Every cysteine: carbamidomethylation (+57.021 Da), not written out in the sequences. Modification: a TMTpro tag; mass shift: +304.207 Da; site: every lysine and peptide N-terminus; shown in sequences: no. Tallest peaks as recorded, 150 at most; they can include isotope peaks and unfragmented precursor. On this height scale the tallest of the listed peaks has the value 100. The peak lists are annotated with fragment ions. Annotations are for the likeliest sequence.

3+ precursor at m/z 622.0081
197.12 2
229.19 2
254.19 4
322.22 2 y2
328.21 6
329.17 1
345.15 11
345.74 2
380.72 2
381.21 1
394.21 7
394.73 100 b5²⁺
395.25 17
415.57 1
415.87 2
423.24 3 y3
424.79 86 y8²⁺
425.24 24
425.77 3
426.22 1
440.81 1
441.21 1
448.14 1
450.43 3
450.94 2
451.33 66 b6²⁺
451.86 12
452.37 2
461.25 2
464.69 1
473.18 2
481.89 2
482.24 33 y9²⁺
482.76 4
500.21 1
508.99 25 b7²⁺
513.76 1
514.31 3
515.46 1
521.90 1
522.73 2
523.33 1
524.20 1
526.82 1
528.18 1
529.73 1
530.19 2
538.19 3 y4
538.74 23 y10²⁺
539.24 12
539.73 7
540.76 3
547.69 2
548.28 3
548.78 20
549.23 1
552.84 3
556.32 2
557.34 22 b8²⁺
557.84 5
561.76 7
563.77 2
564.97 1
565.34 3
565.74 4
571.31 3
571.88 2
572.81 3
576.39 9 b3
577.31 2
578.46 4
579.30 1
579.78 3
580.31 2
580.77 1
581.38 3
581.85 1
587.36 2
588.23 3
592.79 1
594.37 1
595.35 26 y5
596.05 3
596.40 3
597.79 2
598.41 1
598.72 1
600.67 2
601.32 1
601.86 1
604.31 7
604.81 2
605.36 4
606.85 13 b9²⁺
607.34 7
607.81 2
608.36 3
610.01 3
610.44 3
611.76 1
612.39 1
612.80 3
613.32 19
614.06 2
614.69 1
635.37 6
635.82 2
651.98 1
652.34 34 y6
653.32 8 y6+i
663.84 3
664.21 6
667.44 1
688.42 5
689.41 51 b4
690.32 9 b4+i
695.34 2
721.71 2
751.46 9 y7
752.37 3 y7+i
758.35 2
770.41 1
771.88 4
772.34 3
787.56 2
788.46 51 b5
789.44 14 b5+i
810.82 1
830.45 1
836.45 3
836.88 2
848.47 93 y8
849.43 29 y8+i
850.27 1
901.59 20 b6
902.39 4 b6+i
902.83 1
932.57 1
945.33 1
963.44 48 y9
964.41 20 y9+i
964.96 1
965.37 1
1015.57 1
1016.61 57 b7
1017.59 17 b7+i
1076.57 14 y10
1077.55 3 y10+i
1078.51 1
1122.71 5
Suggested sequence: GVDLVLDPVGGDTFR
Chance of being right: 0.99
Mods: only the fixed ones
Elemental formula: C77[13C]7H135N19[15N]2O26
Calculated monoisotopic mass: 1863.0063 Da
Precursor error: -2.0 ppm
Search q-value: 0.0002
Protein match: Quinone oxidoreductase (KY5_4594c, A0A291QDC8)

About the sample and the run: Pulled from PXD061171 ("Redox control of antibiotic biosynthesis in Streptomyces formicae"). Material from Streptomyces formicae was analysed. Proteolysis was carried out with trypsin. Which instrument and fragmentation? Orbitrap Eclipse and CID. Fragment m/z values are accurate only to about 0.5.